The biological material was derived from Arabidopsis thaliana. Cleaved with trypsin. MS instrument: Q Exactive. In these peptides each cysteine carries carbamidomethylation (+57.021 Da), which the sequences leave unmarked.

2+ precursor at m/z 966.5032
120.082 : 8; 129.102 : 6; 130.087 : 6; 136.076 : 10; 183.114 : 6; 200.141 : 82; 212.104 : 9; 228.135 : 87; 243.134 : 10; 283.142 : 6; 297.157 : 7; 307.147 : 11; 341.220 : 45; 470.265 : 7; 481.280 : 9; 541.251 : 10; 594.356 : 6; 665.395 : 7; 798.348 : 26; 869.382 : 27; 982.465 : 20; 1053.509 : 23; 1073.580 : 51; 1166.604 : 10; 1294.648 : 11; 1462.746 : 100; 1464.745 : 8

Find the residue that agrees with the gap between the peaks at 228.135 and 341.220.
For a gap of 113.085, the match is leucine or isoleucine (L/I), with residue mass 113.084.

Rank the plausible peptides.
NILEPAGALALAGAEAYCK (high, 99%)

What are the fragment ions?
307.147 [y2 +CK], 541.251 [y4 +AY], 798.348 [y7 +GAE], 869.382 [y8 +A], 982.465 [y9 +L], 1053.509 [y10 +A], 1166.604 [y11 +L], 1294.648 [y13 +GA], 1462.746 [y15 +PA], 228.135 [b2 +NI], 341.220 [b3 +L], 470.265 [b4 +E], 129.102 [y1-H2O], 130.087 [y1-NH3], 200.141 [a2], 243.134 [int LE], 297.157 [int PAGA], 481.280 [int PAGALA], 136.076 [imm. Y]

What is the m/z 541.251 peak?
m/z 541.251, ion y4, the last 4 residues (AYCK), charge 1+.